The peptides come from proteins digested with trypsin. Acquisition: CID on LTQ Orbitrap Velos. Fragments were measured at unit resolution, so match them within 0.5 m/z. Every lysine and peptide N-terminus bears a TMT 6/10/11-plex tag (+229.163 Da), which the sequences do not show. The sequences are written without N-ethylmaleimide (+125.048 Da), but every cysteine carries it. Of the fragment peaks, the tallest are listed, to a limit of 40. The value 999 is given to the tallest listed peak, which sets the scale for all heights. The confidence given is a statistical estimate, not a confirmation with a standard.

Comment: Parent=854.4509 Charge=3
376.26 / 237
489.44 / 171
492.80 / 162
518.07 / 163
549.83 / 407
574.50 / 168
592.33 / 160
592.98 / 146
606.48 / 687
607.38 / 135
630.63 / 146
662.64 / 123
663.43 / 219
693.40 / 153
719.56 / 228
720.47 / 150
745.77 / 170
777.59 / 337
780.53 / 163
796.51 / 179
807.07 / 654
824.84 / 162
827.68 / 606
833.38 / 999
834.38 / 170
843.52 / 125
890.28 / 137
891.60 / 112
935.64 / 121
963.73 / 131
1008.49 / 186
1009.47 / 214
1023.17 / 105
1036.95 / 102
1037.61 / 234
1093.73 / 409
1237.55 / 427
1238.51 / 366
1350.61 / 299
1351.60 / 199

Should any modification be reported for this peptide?
Yes. On the peptide: oxidation on M3.

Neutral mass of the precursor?
From (m/z − 1.00728) × 3 we get 2560.331 Da.

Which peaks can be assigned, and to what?
y(1) 376.26
y(2) 489.44
y(4) 693.40
y(5) 780.53
y(6) 1008.49
y(8) 1237.55
y(9) 1350.61
b(7)^2 492.80
b(8)^2 549.83
b(9)^2 606.48
b(12)^2 777.59
b(13)^2 891.60
b(16)^2 1036.95
b(17)^2 1093.73
b(15)^2 or y(14)-H2O^2 963.73
y(8) 13C 1238.51
y(9) 13C 1351.60

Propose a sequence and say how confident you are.
1. GAM(ox)ITHQNIINDCSGFIK (confidence 99%)